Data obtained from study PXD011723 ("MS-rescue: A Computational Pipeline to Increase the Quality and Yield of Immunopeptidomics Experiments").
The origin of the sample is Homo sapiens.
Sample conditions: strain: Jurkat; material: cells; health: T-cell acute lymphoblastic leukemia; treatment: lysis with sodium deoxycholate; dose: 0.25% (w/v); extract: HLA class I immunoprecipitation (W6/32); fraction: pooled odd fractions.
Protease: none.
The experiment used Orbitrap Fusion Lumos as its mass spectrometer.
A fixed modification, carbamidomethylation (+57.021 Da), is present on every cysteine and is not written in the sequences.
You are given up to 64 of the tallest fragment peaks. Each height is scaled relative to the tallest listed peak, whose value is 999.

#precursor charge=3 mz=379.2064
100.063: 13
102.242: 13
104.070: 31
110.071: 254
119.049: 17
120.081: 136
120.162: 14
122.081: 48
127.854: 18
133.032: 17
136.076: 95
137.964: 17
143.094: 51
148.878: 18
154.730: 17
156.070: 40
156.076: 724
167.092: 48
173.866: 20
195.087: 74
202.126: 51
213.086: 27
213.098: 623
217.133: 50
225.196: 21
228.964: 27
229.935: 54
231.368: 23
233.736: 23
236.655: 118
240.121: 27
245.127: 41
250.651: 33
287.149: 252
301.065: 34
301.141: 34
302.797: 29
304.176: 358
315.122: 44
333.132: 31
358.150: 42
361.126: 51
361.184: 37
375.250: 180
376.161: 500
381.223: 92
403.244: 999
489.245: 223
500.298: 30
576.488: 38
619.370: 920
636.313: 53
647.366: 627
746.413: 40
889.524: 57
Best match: FRVPFIYGH (99%)
Modifications: none; Formula: C57H78N14O11; Precursor error: -0.1 ppm; Explained intensity: 83%; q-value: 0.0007; From protein: Very-long-chain enoyl-CoA reductase (TECR, Q9NZ01); Protein's organism: Homo sapiens; Order taken from the database: F1-R2
Fragment matches: 110.071 (immonium H) | 120.081 (immonium F) | 136.076 (immonium Y) | 156.076 (y1) | 195.087 (y2-H2O) | 202.126 (b3²⁺) | 213.098 (y2) | 245.127 (y4²⁺) | 250.651 (b4²⁺) | 287.149 (b2-NH3) | 304.176 (b2) | 358.150 (y3-H2O) | 375.250 (a3) | 376.161 (y3) | 403.244 (b3) | 489.245 (y4) | 500.298 (b4) | 619.370 (a5) | 636.313 (y5) | 647.366 (b5)